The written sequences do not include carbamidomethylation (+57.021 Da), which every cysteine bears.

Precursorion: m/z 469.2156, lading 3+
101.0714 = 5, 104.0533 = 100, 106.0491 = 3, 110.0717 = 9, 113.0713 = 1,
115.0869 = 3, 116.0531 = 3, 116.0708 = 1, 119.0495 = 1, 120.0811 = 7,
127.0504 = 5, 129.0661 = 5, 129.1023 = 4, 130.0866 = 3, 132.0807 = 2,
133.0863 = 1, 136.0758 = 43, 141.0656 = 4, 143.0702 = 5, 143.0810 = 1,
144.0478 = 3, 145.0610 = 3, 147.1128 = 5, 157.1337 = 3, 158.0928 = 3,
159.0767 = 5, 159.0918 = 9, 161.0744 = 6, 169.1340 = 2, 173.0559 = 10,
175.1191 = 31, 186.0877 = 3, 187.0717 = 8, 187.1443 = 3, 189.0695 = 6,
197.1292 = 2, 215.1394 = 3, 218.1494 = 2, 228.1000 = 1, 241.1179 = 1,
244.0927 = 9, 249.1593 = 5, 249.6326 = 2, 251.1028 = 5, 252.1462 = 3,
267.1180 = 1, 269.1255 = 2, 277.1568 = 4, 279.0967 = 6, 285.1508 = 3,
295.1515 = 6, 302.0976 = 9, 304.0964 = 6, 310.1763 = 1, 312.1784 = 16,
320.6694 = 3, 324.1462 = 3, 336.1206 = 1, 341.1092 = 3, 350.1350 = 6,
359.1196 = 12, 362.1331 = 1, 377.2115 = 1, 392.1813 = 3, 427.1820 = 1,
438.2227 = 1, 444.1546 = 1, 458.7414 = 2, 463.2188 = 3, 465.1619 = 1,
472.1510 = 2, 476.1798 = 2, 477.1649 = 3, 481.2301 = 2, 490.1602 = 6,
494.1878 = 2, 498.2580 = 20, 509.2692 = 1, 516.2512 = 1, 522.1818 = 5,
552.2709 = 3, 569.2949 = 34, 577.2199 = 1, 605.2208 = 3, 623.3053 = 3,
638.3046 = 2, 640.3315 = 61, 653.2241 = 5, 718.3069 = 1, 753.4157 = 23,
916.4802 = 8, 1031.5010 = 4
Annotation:
* 175.12 = y1 +R
* 312.18 = y2 +H
* 498.26 = y3 +W
* 249.63 = y3 2+
* 569.29 = y4 +A
* 285.15 = y4 2+
* 640.33 = y5 +A
* 320.67 = y5 2+
* 753.42 = y6 +L
* 377.21 = y6 2+
* 916.48 = y7 +Y
* 458.74 = y7 2+
* 1031.50 = y8 +D
* 516.25 = y8 2+
* 189.07 = b2 +MG
* 304.10 = b3 +D
* 490.16 = b5 +AD
* 653.22 = b6 +Y
* 158.09 = y1-NH3
* 295.15 = y2-NH3
* 481.23 = y3-NH3
* 241.12 = y3-NH3 2+
* 552.27 = y4-NH3
* 623.31 = y5-NH3
* 472.15 = b5-H2O
* 161.07 = a2
* 115.09 = int(AA-CO)
* 143.08 = int(AA)
* 145.06 = int(GD-CO)
* 159.08 = int(DA-CO)
* 173.06 = int(GD)
* 187.07 = int(DA)
* 244.09 = int(GDA)
* 249.16 = int(YL-CO)
* 251.10 = int(DY-CO)
* 277.16 = int(YL)
* 279.10 = int(DY)
* 302.10 = int(DAD)
* 324.15 = int(WH)
* 350.14 = int(ADY)
* 359.12 = int(GDAD)
* 392.18 = int(DYL)
* 463.22 = int(ADYL)
* 465.16 = int(DADY)
* 104.05 = imm(M)
* 110.07 = imm(H)
* 136.08 = imm(Y)
* 159.09 = imm(W)
First choice: MGDADYLAAWHR
How sure: 99%
Modified residues: none
Calculated monoisotopic mass: 1404.6245 Da
Mass error: +0.4 ppm
Explained intensity: 82%
Bond coverage: 10 of 11
Protein: Protein deacetylase HDAC6 (HDAC6, Q9UBN7)
Residues: 710-721
Observed mass: 1404.625 Da
Stretches of unproven order: M1-G2

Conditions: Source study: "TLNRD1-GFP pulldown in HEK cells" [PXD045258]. Organism: Homo sapiens. The peptides come from proteins digested with trypsin. Peptides were fragmented with HCD and the spectra were recorded on Orbitrap Fusion Lumos.